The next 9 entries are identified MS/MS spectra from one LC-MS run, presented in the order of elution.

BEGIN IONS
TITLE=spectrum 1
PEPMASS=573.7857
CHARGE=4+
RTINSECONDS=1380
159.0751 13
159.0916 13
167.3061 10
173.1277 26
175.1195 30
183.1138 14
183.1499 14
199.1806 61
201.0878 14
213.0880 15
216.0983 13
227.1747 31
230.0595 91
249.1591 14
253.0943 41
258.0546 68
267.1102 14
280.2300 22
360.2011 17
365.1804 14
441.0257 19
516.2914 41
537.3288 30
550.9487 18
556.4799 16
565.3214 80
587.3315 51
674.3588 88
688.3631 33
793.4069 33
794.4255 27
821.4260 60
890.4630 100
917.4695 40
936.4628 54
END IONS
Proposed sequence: RLTGHHETSSIHDFSAGVANR (prob. 0.90)
Elemental formula: C96H150N34O32
Theoretical neutral mass: 2291.1155 Da
Mass error: -0.8 ppm
Matched intensity: 38%
Marked peaks: y1 at 175.1195, SAG internal at 216.0983, y3 at 360.2011, y5 at 516.2914, a5 at 537.3288, b5 at 565.3214, y6 at 587.3315, y7 at 674.3588, y8 at 821.4260, y9 at 936.4628

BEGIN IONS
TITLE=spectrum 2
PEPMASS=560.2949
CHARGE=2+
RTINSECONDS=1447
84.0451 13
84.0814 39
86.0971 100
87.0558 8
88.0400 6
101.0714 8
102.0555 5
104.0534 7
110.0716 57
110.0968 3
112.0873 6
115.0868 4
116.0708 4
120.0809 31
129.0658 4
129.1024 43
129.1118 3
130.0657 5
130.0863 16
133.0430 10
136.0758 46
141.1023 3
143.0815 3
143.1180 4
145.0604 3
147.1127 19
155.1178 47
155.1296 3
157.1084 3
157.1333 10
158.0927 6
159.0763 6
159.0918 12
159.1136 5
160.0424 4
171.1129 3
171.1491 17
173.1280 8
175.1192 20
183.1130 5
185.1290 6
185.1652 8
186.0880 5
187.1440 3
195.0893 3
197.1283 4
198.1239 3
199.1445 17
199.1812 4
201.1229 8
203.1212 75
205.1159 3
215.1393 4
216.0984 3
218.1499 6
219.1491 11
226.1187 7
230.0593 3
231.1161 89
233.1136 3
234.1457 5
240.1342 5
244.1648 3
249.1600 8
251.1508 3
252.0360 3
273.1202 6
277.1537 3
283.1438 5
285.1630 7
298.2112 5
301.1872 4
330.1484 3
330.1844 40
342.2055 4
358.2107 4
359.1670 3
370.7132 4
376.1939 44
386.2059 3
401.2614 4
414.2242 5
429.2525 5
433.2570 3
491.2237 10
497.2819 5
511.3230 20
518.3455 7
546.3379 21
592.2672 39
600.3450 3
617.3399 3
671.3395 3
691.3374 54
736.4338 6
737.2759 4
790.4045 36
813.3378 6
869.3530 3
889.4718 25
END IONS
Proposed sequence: VMVVVTDGGSR (prob. 0.99)
Elemental formula: C46H82N14O16S
Theoretical neutral mass: 1118.5754 Da
Mass error: -0.1 ppm
Matched intensity: 37%
Marked peaks: imm(D) at 88.0400, imm(M) at 104.0534, imm(R-NH3) at 112.0873, imm(R) at 129.1118, y1-H2O at 157.1084, y1-NH3 at 158.0927, y1 at 175.1192, a2 at 203.1212, b2 at 231.1161, VVV internal at 298.2112, b3 at 330.1844, y4-NH3 at 359.1670, y4 at 376.1939, b4 at 429.2525, y5 at 491.2237, y6 at 592.2672, y7 at 691.3374, y8 at 790.4045, y9 at 889.4718

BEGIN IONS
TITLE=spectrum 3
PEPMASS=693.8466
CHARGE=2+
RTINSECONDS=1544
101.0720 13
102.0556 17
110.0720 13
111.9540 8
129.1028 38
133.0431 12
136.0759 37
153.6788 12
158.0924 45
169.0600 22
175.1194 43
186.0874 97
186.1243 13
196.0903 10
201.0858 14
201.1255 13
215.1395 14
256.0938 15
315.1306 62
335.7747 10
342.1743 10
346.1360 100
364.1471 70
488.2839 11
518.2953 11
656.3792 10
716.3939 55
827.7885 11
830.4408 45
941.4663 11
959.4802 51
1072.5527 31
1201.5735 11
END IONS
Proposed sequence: NAEIENPTITER (prob. 0.99)
Elemental formula: C57H95N17O23
Theoretical neutral mass: 1385.6787 Da
Mass error: -0.0 ppm
Matched intensity: 52%
Marked peaks: imm(E) at 102.0556, a2 at 158.0924, b2-NH3 at 169.0600, y1 at 175.1194, b2 at 186.0874, AE internal at 201.0858, TI internal at 215.1395, b3 at 315.1306, y4 at 518.2953, y6 at 716.3939, y7 at 830.4408, y8-H2O at 941.4663, y8 at 959.4802

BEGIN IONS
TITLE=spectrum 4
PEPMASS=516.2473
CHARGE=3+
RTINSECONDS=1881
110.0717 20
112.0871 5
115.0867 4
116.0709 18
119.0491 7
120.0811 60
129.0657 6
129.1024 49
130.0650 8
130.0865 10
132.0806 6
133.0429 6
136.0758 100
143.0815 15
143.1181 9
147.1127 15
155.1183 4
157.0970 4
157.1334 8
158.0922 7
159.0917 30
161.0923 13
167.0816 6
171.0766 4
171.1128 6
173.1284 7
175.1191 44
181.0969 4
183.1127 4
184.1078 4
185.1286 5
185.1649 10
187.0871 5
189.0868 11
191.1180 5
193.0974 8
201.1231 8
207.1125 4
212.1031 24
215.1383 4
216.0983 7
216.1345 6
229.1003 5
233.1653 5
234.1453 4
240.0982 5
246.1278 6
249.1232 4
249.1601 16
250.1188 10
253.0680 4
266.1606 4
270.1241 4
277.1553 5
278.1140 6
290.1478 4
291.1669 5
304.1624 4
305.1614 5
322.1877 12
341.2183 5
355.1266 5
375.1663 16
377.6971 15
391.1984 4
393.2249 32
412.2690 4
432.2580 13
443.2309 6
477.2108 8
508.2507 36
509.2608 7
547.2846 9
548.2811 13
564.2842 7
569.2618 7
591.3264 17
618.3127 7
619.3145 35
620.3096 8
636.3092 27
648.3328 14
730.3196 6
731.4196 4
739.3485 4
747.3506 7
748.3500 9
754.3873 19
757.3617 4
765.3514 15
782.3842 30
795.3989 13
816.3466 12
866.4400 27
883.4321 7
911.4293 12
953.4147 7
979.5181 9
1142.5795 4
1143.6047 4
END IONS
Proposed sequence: YLRDAYEQDAFR (prob. 0.99)
Elemental formula: C69H99N19O22
Theoretical neutral mass: 1545.7212 Da
Mass error: -0.7 ppm
Matched intensity: 43%
Marked peaks: imm(R-NH3) at 112.0871, imm(F) at 120.0811, imm(Y) at 136.0758, y1-NH3 at 158.0922, y1 at 175.1191, a2 at 249.1601, b2 at 277.1553, y2-NH3 at 305.1614, y2 at 322.1877, y3 at 393.2249, y4 at 508.2507, b4 at 548.2811, a5 at 591.3264, b5 at 619.3145, y5 at 636.3092, y6-H2O at 747.3506, a6 at 754.3873, y6 at 765.3514, b6 at 782.3842, a7 at 883.4321, b7 at 911.4293

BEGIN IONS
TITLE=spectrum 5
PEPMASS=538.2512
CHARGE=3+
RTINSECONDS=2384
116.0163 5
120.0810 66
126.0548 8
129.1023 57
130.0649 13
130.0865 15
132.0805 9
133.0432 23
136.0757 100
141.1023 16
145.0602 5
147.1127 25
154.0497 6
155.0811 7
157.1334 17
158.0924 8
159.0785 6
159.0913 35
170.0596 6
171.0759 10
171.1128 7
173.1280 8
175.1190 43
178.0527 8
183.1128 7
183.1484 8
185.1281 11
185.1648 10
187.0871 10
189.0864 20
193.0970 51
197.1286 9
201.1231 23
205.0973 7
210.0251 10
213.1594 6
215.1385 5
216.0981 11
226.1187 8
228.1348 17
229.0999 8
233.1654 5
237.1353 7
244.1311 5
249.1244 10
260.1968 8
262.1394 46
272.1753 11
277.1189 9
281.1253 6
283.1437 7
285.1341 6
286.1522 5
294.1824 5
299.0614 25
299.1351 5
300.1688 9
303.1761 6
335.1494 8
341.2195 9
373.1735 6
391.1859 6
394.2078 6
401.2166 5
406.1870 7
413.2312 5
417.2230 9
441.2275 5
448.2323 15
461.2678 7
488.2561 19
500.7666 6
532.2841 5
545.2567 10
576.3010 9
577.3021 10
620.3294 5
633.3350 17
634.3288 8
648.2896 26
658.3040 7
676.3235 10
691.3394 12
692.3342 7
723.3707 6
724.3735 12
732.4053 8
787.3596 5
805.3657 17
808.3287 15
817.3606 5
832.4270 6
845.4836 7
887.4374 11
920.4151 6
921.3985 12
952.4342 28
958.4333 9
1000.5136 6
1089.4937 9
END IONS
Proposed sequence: GYGFVHFETEEAAR (prob. 0.90)
Elemental formula: C73H101N19O23
Theoretical neutral mass: 1611.7318 Da
Mass error: +0.0 ppm
Matched intensity: 27%
Marked peaks: imm(F) at 120.0810, imm(Y) at 136.0757, y1-NH3 at 158.0924, y1 at 175.1190, a2 at 193.0970, y3-NH3 at 300.1688, y6 at 676.3235, y7-H2O at 787.3596, y7 at 805.3657, y8 at 952.4342, y9 at 1089.4937

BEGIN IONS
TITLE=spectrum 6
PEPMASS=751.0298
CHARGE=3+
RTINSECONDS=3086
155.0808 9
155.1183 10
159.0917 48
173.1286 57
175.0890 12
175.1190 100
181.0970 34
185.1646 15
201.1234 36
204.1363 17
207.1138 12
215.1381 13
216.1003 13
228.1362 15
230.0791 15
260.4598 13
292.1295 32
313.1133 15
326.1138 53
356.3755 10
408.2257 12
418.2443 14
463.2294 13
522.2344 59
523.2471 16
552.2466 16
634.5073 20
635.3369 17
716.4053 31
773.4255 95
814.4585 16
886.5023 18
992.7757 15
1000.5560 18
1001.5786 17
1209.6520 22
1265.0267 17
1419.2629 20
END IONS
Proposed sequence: TVDNTYWNQENLGGIQATAR (prob. 0.90)
Elemental formula: C96H147N29O34
Theoretical neutral mass: 2250.0665 Da
Mass error: +0.5 ppm
Matched intensity: 46%
Marked peaks: imm(W) at 159.0917, a2 at 173.1286, y1 at 175.1190, b2 at 201.1234, NL internal at 228.1362, DN internal at 230.0791, y4 at 418.2443, y7 at 716.4053, y8 at 773.4255, y9 at 886.5023, y10 at 1000.5560

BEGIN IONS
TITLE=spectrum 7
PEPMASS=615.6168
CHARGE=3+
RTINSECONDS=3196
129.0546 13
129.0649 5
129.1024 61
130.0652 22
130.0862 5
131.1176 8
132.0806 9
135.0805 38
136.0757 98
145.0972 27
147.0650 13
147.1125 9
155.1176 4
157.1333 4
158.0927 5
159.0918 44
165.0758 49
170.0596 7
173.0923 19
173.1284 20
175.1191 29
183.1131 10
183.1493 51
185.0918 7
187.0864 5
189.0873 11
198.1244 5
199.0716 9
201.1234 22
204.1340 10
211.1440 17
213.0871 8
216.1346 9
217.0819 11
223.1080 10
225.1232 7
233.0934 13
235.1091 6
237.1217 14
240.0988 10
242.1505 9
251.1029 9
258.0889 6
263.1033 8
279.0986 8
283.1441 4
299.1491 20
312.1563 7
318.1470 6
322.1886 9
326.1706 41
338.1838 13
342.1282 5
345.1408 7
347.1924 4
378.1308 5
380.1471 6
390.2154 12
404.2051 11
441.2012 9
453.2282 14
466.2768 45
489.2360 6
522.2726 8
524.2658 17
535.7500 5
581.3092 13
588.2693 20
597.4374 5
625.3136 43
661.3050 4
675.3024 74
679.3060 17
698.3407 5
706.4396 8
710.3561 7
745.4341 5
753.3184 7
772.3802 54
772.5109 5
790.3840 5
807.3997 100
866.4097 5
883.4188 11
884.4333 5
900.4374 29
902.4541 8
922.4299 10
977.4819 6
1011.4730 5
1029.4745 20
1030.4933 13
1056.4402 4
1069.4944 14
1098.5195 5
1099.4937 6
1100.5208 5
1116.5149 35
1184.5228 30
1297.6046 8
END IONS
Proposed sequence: ATYDPIDFDPEDYRK (prob. 0.99)
Elemental formula: C83H117N19O29
Theoretical neutral mass: 1843.8265 Da
Mass error: +1.1 ppm
Matched intensity: 34%
Marked peaks: y1-H2O at 129.1024, y1-NH3 at 130.0862, imm(Y) at 136.0757, a2 at 145.0972, y1 at 147.1125, b2 at 173.0923, b3-H2O at 318.1470, DPI internal at 326.1706, DPE internal at 342.1282, DFD internal at 378.1308, TYD internal at 380.1471, y6^2+ at 404.2051, DPID internal at 441.2012, y3 at 466.2768, YDPI internal at 489.2360, y4 at 581.3092, PIDFD internal at 588.2693, y5 at 710.3561, y6 at 807.3997, y7 at 922.4299, y8 at 1069.4944, y9 at 1184.5228, y10 at 1297.6046

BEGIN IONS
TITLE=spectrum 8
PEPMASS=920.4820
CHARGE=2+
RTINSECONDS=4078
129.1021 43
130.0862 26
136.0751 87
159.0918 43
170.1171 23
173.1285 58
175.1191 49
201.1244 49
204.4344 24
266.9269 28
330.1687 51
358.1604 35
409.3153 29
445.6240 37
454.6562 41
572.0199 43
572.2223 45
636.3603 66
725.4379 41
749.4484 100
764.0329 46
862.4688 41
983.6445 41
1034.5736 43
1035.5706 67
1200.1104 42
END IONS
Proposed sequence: TVELDTFLGDLPVQHR (prob. 0.90)
Elemental formula: C82H130N22O26
Theoretical neutral mass: 1838.9527 Da
Mass error: -1.7 ppm
Matched intensity: 38%
Marked peaks: a2 at 173.1285, y1 at 175.1191, b2 at 201.1244, b3 at 330.1687, ELD internal at 358.1604, y5 at 636.3603, y6 at 749.4484, y9 at 1034.5736

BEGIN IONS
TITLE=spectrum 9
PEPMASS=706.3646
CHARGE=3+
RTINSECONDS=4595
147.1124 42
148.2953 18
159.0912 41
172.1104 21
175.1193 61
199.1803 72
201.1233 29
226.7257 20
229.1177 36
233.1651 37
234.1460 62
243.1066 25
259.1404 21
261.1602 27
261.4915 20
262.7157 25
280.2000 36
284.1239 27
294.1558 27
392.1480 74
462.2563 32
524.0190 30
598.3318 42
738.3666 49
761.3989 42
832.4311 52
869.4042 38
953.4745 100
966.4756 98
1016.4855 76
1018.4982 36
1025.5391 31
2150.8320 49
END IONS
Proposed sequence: ILDERPDNVVDIFEDISK (prob. 0.85)
Elemental formula: C93H149N23O33
Theoretical neutral mass: 2116.0688 Da
Mass error: +1.5 ppm
Matched intensity: 38%
Marked peaks: y1 at 147.1124, a2 at 199.1803, y2 at 234.1460, FED internal at 392.1480, y4 at 462.2563, y6 at 738.3666, b8 at 953.4745, y8 at 966.4756

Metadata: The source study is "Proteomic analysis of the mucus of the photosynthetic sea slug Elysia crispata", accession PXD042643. In terms of species, the sample is from Elysia crispata. Proteins were cut into peptides with trypsin. Spectra were acquired by HCD fragmentation; the instrument was Q Exactive.